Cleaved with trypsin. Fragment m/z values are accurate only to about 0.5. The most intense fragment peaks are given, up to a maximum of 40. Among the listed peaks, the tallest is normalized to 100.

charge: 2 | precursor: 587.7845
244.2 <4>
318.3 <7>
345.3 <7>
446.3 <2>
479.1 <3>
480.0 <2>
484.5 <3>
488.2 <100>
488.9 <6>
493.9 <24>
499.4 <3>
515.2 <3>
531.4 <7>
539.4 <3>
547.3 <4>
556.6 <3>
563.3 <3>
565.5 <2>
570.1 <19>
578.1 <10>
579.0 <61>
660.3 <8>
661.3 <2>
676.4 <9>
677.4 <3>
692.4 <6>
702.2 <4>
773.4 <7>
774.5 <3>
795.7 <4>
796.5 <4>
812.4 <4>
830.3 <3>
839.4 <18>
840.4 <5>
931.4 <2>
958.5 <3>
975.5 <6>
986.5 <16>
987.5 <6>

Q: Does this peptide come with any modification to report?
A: No, none to report.

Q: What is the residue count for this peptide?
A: Its length is 10 residues.

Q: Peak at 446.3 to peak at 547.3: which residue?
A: That is a gap of 101.0, so it matches threonine (T) (residue mass 101.0).

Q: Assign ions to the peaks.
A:
  244.2 y2+
  345.3 y3+
  446.3 y4+
  547.3 y5+
  676.4 y6+
  839.4 y7+
  986.5 y8+
  493.9 y8++
  499.4 b4+
  830.3 b7+
  931.4 b8+
  318.3 b3-H2O+
  812.4 b7-H2O+
  579.0 prec-H2O++
  677.4 y6+ iso1
  840.4 y7+ iso1
  987.5 y8+ iso1

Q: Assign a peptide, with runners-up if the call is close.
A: STFYETTTPK
Chance of being right: 0.99

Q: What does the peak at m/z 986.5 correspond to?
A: Peak m/z 986.5 -> y8+: the last 8 residues (FYETTTPK), charge 1+.